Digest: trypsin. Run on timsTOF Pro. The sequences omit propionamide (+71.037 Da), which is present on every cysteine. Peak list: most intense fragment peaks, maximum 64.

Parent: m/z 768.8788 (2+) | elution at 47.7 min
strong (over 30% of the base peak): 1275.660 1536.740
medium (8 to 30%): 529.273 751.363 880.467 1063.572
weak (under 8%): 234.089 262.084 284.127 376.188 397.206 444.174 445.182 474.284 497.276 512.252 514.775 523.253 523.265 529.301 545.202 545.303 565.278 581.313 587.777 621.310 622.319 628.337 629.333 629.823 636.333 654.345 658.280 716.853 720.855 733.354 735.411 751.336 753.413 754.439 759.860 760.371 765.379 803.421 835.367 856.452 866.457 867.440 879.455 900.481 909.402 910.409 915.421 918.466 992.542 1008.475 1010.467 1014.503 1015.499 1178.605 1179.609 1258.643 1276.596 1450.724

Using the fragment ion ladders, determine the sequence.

Taking the precursor at m/z 768.8788 with its charge of 2+, we get a neutral mass of 1535.743 Da.

y series, read from the C-terminus, starting from water plus a proton (19.018):
y ion 376.188: +357.170 = a stretch of undetermined residues
y ion 523.253: +147.065 = F
y ion 622.319: +99.066 = V
y ion 751.363: +129.044 = E
y ion 879.455: +128.092 = K
y ion 992.542: +113.087 = L/I
y ion 1063.572: +71.030 = A
y ion 1178.605: +115.033 = D
y ion 1275.660: +97.055 = P
From the final y ion to the whole peptide (MH+): 261.09 = a gap, perhaps C(+71.04) + S, or M(+15.99) + N

b series (read from the N-terminus; start 1.007, a proton):
b2 262.084: +261.077 = a gap, perhaps C(+71.04) + S, or M(+15.99) + N
b ion 545.202: +283.118 = a gap, perhaps P + W
b ion 658.280: +113.078 = L/I
b ion 915.421: +257.141 = a gap, perhaps E + K, or R + T
b ion 1014.503: +99.082 = V
b ion 1276.596: +262.093 = a gap, perhaps D + F, or M + M
Last b ion to whole peptide (MH+, less water): 242.14 = a gap, perhaps E + L/I, or K + N

The complement of y 376.188 lies 115.03 from b 1276.596: D

Together the steps give {261.077}PDALKEVFD{242.14}, with each open stretch written as its mass. Mass does not tell L from I, so L stands for either.

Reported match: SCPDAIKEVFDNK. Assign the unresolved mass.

- SC[+71.0371]: calculated 261.078, observed 261.077
- NK: calculated 242.138, observed 242.14
Its calculated mass is 1535.729 Da, and the precursor gives 1535.743.

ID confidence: high, 99%
Peak annotations:
234.089 a2
262.084 b2
376.188 y3
397.206 internal PDAI
523.253 y4
545.202 b5
622.319 y5
629.333 y11-H2O^2
629.823 y11-NH3^2
654.345 internal PDAIKE
658.280 b6
716.853 y12-NH3^2
733.354 y6-H2O
751.363 y6
759.860 prec-H2O^2
760.371 prec-NH3^2
879.455 y7
915.421 b8
992.542 y8
1014.503 b9
1063.572 y9
1178.605 y10
1258.643 y11-NH3
1275.660 y11
1276.596 b11
1536.740 prec